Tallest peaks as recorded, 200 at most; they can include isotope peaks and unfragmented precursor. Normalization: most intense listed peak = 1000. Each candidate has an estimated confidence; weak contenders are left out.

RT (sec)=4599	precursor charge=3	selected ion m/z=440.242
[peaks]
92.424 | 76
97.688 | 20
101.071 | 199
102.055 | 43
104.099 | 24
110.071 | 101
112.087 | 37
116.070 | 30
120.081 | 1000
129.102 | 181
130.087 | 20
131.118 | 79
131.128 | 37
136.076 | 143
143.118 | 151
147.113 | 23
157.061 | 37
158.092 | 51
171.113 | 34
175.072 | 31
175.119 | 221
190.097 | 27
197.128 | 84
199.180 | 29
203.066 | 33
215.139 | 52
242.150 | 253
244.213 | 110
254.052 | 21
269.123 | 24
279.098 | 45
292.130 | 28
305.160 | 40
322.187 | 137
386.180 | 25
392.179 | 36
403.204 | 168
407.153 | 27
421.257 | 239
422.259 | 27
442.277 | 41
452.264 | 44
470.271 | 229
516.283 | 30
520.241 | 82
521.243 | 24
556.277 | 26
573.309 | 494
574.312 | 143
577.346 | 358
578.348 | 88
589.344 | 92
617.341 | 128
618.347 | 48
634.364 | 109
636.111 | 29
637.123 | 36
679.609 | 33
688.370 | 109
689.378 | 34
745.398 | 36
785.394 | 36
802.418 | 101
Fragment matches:
175.119	y1
403.204	y3
516.283	y4
573.309	y5
242.150	b2
520.241	b4
158.092	y1-NH3
386.180	y3-NH3
392.179	internal YDI
407.153	internal QYD
101.071	immonium Q
112.087	immonium R-NH3
136.076	immonium Y
521.243	b4 iso1
574.312	y5 iso1
Sequence: LQYDIIGINNR
Chance of being right: 0.99
Other candidates: n/a
Chemical formula: C58H95N17O18
Calculated monoisotopic mass: 1317.7041 Da
Matched intensity: 31%
Bond coverage: 6 of 10
Organism: Helicobacter pylori
Observed mass: 1317.704 Da
Order taken from the database: L1-Q2, Y3-D4

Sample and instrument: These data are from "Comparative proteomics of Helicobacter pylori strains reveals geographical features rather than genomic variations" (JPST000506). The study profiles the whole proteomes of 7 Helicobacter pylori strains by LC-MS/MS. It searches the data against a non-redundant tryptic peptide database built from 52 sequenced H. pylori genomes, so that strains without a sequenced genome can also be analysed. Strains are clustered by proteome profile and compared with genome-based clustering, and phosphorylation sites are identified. Recorded for this sample: organism: Helicobacter pylori. The sample was digested using trypsin.